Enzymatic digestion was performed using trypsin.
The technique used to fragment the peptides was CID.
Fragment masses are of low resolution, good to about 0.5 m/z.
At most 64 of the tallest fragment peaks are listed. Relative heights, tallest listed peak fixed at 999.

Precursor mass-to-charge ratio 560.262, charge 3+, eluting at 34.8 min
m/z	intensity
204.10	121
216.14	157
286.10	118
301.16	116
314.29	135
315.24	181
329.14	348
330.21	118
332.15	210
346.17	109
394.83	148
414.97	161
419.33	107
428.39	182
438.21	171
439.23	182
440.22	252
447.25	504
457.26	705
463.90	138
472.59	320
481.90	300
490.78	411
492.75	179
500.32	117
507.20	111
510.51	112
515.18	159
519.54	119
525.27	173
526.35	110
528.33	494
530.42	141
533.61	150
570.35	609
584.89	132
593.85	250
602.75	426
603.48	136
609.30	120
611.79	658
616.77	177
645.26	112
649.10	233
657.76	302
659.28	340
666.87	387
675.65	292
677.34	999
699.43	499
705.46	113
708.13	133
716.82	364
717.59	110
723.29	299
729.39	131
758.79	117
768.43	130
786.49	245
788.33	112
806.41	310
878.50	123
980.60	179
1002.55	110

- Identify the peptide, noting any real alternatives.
  SGALQIESSEETDQGK
Confidence in the match: 0.99

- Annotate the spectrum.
  y2 = 204.10; b3 = 216.14; b4 = 329.14; y3 = 332.15; b9-H2O^2 = 428.39; b5-H2O = 439.23; b5-NH3 = 440.22; y4 = 447.25; b5 = 457.26; y9^2 = 490.78; b6 = 570.35; y11^2 = 611.79; b12^2 = 616.77; y6 = 677.34; b7 = 699.43; b14-H2O^2 = 729.39; b8 = 786.49; y7-H2O = 788.33; y7 = 806.41; b10 = 1002.55

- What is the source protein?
  Receptor-type tyrosine-protein phosphatase S (Ptprs, B0V2N1, Mus musculus), residues 189 to 204 (not unique: other genes encoding it, 4).

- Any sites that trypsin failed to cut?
  Missed sites: 0.

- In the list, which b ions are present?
  b3, b4, b5, b6, b7, b8, b10 and b12.

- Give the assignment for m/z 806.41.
  m/z: 806.41 | Ion: y7 | Description: the last 7 residues (EETDQGK), charge 1+